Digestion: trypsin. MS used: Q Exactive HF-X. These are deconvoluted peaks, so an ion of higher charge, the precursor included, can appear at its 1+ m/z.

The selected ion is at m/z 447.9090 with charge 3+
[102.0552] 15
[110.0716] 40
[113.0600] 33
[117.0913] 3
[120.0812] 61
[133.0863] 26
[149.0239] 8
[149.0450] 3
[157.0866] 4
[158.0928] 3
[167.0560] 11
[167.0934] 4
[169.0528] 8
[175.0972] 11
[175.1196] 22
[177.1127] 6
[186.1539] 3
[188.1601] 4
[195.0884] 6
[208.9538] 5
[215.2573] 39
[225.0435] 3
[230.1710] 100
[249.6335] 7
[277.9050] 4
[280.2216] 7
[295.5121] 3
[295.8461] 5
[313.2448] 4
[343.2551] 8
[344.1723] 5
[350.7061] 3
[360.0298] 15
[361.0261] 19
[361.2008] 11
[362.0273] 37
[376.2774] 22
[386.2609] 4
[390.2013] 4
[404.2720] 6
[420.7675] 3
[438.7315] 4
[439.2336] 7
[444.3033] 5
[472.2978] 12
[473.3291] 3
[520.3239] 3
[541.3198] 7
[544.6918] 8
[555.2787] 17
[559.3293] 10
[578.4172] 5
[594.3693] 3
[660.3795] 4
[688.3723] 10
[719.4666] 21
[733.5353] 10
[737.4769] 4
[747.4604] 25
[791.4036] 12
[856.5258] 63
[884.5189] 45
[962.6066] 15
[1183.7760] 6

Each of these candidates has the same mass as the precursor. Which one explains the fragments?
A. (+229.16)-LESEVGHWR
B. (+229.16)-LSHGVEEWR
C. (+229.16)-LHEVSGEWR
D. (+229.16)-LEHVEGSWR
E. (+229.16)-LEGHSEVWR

The peptide is (+229.16)-LESEVGHWR (A).

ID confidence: firm, 99%
Peak assignments: 175.12: y1; 361.20: y2; 249.63: y3²⁺; 555.28: y4; 343.26: b1; 472.30: b2; 559.33: b3; 688.37: b4; 158.09: y1-NH3; 344.17: y2-NH3; 541.32: b3-H2O; 444.30: a2; 660.38: a4; 102.06: imm(E); 110.07: imm(H); 230.17: intact tag